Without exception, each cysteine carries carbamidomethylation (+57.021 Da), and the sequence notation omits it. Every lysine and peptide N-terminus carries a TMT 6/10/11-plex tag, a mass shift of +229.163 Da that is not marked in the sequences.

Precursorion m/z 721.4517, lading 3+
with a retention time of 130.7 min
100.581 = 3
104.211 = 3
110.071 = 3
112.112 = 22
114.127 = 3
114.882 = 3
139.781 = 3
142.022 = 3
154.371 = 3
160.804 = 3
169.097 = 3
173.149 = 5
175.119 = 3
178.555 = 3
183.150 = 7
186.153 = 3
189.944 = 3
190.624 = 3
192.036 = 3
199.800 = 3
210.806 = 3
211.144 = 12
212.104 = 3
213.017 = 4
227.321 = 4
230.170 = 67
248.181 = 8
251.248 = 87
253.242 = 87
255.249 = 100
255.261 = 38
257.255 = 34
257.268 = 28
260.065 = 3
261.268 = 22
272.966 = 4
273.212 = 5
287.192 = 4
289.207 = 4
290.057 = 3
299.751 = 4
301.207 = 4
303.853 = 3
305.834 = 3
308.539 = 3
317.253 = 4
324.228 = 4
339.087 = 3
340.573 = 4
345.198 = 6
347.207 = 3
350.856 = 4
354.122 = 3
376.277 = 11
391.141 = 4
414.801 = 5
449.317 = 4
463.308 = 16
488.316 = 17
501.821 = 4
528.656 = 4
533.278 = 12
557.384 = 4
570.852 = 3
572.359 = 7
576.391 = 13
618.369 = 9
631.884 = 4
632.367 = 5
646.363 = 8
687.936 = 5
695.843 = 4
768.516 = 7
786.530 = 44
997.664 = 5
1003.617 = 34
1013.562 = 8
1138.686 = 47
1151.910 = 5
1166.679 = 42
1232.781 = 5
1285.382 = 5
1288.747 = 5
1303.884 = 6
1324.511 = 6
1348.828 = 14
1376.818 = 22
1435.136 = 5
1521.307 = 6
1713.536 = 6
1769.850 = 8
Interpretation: DSTIKYPLPLISK (very high, 99%)
Calculated monoisotopic mass: 2161.3331 Da; Explained intensity: 34%; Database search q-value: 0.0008; Order not fixed by the main ion series: S2-T3, P9-L10
What each peak is: 230.170 [whole tag], 324.228 [int. LPL], 345.198 [b1], 376.277 [y1], 463.308 [y2], 533.278 [b3], 576.391 [y3], 618.369 [a4], 632.367 [b7^2+], 646.363 [b4], 768.516 [y5-H2O], 786.530 [y5], 1003.617 [b5], 1138.686 [a6], 1166.679 [b6], 1348.828 [a8], 1376.818 [b8]

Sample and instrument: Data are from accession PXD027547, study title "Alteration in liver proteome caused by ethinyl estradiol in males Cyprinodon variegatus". The sample analysed here came from Cyprinodon variegatus. Digested with trypsin. MS/MS acquired on LTQ Orbitrap Elite.